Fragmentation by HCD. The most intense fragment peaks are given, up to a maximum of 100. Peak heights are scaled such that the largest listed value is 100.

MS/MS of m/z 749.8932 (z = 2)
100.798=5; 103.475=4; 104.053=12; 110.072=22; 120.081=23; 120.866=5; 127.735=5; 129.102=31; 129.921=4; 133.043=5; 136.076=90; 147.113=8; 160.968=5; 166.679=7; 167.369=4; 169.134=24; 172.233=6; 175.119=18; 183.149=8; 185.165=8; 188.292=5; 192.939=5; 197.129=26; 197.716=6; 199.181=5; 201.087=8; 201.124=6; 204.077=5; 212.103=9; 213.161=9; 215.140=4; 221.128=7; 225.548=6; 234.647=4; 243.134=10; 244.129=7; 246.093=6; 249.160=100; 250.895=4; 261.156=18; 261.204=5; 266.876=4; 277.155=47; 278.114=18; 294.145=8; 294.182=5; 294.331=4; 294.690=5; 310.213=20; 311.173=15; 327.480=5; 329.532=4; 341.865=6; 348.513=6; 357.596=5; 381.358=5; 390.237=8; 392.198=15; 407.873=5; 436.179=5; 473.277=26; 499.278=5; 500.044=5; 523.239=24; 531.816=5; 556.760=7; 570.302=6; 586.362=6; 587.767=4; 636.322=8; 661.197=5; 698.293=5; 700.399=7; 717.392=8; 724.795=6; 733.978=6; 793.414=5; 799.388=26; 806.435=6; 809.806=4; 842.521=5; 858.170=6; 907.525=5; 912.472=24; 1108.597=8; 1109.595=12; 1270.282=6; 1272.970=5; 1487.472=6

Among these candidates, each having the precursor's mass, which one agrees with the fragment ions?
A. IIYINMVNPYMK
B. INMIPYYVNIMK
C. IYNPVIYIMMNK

C

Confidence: 0.99
Labelled peaks: imm. M at 104.053 | y1-18 at 129.102 | imm. Y at 136.076 | y1 at 147.113 | PV-28 internal at 169.134 | VI-28 internal at 185.165 | PV internal at 197.129 | NP internal at 212.103 | VI internal at 213.161 | y2-17 at 244.129 | MN internal at 246.093 | a2 at 249.160 | y2 at 261.156 | b2 at 277.155 | YN internal at 278.114 | PVI internal at 310.213 | NPV internal at 311.173 | IYI internal at 390.237 | y3 at 392.198 | PVIY internal at 473.277 | y4 at 523.239 | PVIYI internal at 586.362 | y5 at 636.322 | b6 at 700.399 | y6 at 799.388 | y7 at 912.472 | y9 at 1108.597